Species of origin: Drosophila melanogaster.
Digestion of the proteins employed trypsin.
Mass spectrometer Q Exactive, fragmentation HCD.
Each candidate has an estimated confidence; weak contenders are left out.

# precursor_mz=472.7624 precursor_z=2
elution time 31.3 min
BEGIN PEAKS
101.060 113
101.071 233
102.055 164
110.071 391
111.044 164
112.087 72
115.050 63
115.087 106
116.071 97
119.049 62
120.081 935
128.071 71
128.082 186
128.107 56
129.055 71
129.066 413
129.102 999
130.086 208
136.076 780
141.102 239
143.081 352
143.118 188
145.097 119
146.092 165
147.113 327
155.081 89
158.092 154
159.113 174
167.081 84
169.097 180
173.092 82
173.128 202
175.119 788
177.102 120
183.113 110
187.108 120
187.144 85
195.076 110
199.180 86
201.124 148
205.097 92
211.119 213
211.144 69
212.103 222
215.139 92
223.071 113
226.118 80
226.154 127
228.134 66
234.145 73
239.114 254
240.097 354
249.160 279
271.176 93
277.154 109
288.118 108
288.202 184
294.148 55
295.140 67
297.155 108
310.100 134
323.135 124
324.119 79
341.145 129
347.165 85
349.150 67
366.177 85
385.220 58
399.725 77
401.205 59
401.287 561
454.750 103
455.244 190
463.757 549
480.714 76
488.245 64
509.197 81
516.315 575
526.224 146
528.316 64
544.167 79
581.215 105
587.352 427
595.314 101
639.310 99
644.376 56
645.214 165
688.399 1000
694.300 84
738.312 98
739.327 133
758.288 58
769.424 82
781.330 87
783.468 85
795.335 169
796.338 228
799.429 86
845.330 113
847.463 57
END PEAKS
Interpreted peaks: y1 175.119 | y2 288.202 | y3 401.287 | y4 516.315 | y5 587.352 | y6 688.399 | y1-NH3 158.092 | y2-NH3 271.176 | y7-NH3 799.429 | y7-H2O^2 399.725 | b2-H2O 239.114 | b2-NH3 240.097 | b3-NH3 341.145 | b5-H2O 526.224 | b6-H2O 639.310 | a1 101.071 | p-H2O^2 463.757 | TAD internal 288.118 | TADL internal 401.205 | imm(R-NH3) 112.087
Best match: QQTADLIR
Match confidence: 99%
Mods: none
Molecular formula: C39H69N13O14
Explained intensity: 32%
Bonds covered: 6 of 7
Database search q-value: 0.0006
Observed mass: 943.510 Da
Order not shown by the fragments: none